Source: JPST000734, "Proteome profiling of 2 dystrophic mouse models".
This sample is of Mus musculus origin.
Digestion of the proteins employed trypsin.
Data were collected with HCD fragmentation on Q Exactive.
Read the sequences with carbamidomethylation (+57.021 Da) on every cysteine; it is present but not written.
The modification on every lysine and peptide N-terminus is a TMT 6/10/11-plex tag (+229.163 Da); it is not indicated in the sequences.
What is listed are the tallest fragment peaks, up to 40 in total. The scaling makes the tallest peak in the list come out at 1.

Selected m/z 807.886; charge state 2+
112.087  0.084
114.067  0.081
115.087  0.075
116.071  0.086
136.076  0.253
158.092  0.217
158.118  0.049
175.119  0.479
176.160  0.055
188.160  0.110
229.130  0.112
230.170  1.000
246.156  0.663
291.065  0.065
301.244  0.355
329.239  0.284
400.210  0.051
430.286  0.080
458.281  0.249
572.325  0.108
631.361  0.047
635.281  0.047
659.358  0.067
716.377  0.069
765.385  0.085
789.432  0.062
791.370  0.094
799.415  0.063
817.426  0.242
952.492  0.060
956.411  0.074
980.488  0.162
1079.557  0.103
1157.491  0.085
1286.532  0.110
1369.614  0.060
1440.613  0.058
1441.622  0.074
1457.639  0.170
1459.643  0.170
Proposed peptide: not identified
Measured neutral mass: 1613.757 Da